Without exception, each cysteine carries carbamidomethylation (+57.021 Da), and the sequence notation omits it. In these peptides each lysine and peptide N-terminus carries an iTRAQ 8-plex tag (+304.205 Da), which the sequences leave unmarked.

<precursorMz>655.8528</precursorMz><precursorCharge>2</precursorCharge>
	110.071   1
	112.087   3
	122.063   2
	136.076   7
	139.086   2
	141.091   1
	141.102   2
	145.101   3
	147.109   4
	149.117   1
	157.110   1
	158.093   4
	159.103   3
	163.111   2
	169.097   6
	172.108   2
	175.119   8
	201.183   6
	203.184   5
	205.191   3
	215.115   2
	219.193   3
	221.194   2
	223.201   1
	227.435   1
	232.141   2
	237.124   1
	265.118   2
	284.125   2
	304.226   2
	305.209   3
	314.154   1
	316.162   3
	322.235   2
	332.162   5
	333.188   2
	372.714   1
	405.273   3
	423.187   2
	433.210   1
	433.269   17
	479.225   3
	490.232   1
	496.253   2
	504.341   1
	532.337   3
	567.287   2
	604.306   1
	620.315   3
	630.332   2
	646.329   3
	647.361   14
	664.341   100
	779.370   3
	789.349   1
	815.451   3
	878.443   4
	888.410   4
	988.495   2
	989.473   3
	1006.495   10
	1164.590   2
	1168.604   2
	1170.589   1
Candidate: QVDPAYTGR - confident
Modifications: only the fixed ones; Molecular formula: C50[13C]7H91N16[15N]O18; Calculated mass: 1309.6933 Da; Intensity explained: 72%; Bond coverage: 8 of 8; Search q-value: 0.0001; Precursor neutral mass: 1309.691 Da; Residues the ladder does not order: none
What each peak is:
* 112.087 = Imm-R-17
* 136.076 = Imm-Y
* 141.102 = internal PA-28
* 157.110 = y1-18
* 158.093 = y1-17
* 169.097 = internal PA
* 175.119 = y1
* 215.115 = y2-17
* 232.141 = y2
* 237.124 = internal YT-28
* 265.118 = internal YT
* 284.125 = internal DPA
* 316.162 = y3-17
* 332.162 = internal PAY
* 333.188 = y3
* 405.273 = a1
* 433.210 = internal PAYT
* 433.269 = b1
* 479.225 = y4-17
* 490.232 = internal PAYTG
* 496.253 = y4
* 504.341 = a2
* 532.337 = b2
* 567.287 = y5
* 630.332 = b3-17
* 646.329 = y6-18
* 647.361 = b3
* 664.341 = y6
* 779.370 = y7
* 815.451 = b5
* 878.443 = y8

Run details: Material from Capra hircus was analysed. Sample conditions: strain: Anhui white goat; material: ovary; itraq mix: prepubertal and pubertal ovaries. Digestion of the proteins employed trypsin. Instrument for these spectra: Q Exactive HF.